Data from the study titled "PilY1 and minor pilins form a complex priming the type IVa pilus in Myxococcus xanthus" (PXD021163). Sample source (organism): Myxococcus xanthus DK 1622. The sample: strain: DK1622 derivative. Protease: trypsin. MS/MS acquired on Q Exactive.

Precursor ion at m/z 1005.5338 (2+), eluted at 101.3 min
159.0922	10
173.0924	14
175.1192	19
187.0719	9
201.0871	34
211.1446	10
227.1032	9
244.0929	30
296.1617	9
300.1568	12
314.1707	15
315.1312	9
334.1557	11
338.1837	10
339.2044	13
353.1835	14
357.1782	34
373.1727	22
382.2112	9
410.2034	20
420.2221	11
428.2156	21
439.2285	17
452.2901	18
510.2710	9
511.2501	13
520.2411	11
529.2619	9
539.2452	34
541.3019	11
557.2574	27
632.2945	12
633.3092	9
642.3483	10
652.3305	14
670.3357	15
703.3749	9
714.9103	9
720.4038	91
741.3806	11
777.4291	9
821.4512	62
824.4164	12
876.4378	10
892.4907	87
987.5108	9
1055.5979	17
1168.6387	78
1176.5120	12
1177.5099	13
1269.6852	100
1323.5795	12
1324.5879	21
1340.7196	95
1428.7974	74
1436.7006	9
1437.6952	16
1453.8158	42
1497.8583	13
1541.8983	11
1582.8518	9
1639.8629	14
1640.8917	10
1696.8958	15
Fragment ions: {"y1 +R": 175.1192, "y2 +Y": 338.1837, "y3 +T": 439.2285, "y4 +A": 510.2710, "y6 +PL": 720.4038, "y7 +T": 821.4512, "y8 +A": 892.4907, "y10 +YL": 1168.6387, "y11 +T": 1269.6852, "y12 +A": 1340.7196, "y13 +L": 1453.8158, "y14 +E": 1582.8518, "y15 +G": 1639.8629, "y16 +G": 1696.8958, "b2 +EA": 201.0871, "b3 +L": 314.1707, "b5 +GG": 428.2156, "b6 +E": 557.2574, "b7 +L": 670.3357, "b8 +A": 741.3806, "y6-17": 703.3749, "b3-18": 296.1617, "b4-18": 353.1835, "b5-18": 410.2034, "b6-18": 539.2452, "b7-18": 652.3305, "b9-18": 824.4164, "a2": 173.0924, "a6": 529.2619, "a7": 642.3483, "GE internal": 187.0719, "PL internal": 211.1446, "GGE internal": 244.0929, "GEL internal": 300.1568, "LGGE internal": 357.1782}
Match: EALGGELATYLATPLATYR, almost certain, 99%
Elemental formula: C91H144N22O29 | Error: +3.0 ppm | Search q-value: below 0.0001 | Protein match: DNA helicase (MXAN_0520, Q1DEY4) | Position in protein: 577-595 | Species: Myxococcus xanthus | Residues whose order the peaks leave open: E1-A2, Y10-L11, P14-L15